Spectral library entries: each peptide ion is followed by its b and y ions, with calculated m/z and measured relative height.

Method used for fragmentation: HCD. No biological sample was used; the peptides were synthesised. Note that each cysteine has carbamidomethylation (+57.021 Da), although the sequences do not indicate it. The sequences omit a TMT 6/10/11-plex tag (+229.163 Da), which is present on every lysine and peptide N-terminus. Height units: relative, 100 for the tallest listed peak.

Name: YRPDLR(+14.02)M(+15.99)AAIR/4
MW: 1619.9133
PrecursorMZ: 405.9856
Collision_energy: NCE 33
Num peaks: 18
175.119 24 y1
275.171 27 b2++
288.203 9 y2
323.697 1 b3++
348.877 8 b6+++
358.203 3 y9+++
359.240 17 y3
381.211 100 b4++
393.234 12 b1
421.567 1 b8+++
430.277 23 y4
430.760 11 y7++
437.753 7 b5++
445.246 2 b9+++
482.941 2 b10+++
488.274 4 y8++
536.800 3 y9++
577.313 1 y5

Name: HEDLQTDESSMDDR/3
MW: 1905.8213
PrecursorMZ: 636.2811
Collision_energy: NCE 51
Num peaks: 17
175.119 53 y1
184.118 12 b1++
248.639 13 b2++
290.146 47 y2
306.153 53 b3++
362.695 2 b4++
367.229 59 b1
405.173 5 y3
496.272 21 b2
536.213 2 y4
611.299 100 b3
623.245 4 y5
710.277 6 y6
724.383 6 b4
839.320 4 y7
852.441 1 b5
954.347 1 y8

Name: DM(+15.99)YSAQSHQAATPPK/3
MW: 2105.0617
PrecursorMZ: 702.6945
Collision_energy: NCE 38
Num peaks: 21
237.168 2 y2++
285.694 7 y3++
345.197 9 b1
376.276 68 y1
473.328 47 y2
492.233 4 b2
539.814 1 y8++
570.381 100 y3
583.261 10 b8++
647.290 19 b9++
655.296 4 b3
671.429 17 y4
682.809 9 b10++
718.327 3 b11++
742.328 6 b4
742.466 8 y5
813.365 5 b5
813.503 10 y6
941.424 10 b6
1028.456 12 b7
1165.515 1 b8

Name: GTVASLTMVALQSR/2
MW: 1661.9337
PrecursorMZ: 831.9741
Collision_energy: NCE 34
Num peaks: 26
175.119 66 y1
262.151 16 y2
287.192 43 b1
388.239 79 b2
390.210 18 y3
487.308 100 b3
503.294 22 y4
558.345 88 b4
574.331 32 y5
645.377 56 b5
673.399 18 y6
758.461 47 b6
804.440 27 y7
859.509 59 b7
905.487 53 y8
990.549 51 b8
1018.571 32 y9
1089.618 46 b9
1105.603 75 y10
1160.655 49 b10
1176.641 86 y11
1273.739 26 b11
1275.709 41 y12
1376.757 26 y13
1401.797 9 b12
1488.829 19 b13

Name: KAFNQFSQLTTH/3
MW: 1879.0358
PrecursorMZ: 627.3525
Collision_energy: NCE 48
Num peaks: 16
129.066 1 y2++
156.077 100 y1
257.124 12 y2
294.218 8 b1++
329.736 13 b2++
358.172 2 y3
403.270 14 b3++
460.292 32 b4++
524.321 29 b5++
587.428 7 b1
597.855 5 b6++
641.371 3 b7++
658.465 3 b2
805.534 2 b3
919.577 5 b4
1047.635 2 b5